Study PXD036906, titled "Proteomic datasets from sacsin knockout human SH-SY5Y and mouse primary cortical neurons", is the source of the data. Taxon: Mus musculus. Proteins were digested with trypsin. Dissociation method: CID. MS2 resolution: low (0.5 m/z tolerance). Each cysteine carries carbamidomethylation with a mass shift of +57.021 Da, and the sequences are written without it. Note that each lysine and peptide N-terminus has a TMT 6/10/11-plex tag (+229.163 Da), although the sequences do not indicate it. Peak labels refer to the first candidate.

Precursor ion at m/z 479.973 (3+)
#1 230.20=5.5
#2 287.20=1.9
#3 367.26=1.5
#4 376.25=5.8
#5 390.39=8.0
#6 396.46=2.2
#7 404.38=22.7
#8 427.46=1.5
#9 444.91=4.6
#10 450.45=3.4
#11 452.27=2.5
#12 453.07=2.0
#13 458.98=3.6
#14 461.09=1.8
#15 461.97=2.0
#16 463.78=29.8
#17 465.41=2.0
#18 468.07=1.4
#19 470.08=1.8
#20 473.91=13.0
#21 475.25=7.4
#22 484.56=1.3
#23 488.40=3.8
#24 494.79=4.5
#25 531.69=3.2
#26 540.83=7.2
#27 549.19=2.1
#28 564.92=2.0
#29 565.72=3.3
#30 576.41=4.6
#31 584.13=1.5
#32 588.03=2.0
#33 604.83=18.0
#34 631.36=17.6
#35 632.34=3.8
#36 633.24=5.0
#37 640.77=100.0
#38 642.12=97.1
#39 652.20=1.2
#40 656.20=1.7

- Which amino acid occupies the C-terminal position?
  Lysine, symbol K.

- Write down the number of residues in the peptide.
  Peptide length = 7 residues.

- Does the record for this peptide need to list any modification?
  No modification to report.

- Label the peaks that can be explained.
  376.25 -> y1, 631.36 -> y4, 576.41 -> y6^2+, 450.45 -> b2, 404.38 -> b3^2+, 488.40 -> b5^2+, 632.34 -> y4 iso1

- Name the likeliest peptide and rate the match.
  GYKPASK, 0.99

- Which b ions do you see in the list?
  b2, b3 and b5.

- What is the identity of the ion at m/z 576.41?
  The peak at m/z 576.41 is the ion y6^2+, which here means the last 6 residues (YKPASK), charge 2+.

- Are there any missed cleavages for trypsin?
  Zero missed sites.